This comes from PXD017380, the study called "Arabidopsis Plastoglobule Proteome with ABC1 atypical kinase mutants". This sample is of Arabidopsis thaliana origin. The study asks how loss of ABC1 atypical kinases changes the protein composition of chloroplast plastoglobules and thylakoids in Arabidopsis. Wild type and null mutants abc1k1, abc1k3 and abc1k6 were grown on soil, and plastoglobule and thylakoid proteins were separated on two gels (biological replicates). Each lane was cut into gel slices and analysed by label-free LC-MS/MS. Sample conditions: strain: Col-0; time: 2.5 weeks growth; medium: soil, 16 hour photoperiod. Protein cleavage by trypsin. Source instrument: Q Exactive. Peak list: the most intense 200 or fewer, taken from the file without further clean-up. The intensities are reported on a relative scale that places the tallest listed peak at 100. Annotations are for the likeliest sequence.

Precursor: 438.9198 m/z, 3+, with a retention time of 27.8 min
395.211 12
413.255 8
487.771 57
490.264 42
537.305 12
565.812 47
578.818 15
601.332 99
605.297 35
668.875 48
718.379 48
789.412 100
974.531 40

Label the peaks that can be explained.
395.211 (y7++); 413.255 (b8++); 487.771 (y8++); 490.264 (y4); 537.305 (y9++); 565.812 (y10++); 601.332 (y11++); 605.297 (y5); 718.379 (y6); 789.412 (y7); 974.531 (y8)

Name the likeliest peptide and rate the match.
IAGVK(cam)ALDSVER, 0.90

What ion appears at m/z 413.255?
At m/z 413.255 the ion is b8++, which denotes the first 8 residues (IAGVKALD), charge 2+.

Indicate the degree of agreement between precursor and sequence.
Calculation gives m/z 438.9174, hence an error of +5.5 ppm.

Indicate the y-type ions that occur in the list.
y4, y5, y6, y7, y8, y9, y10 and y11.

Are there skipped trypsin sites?
No missed sites.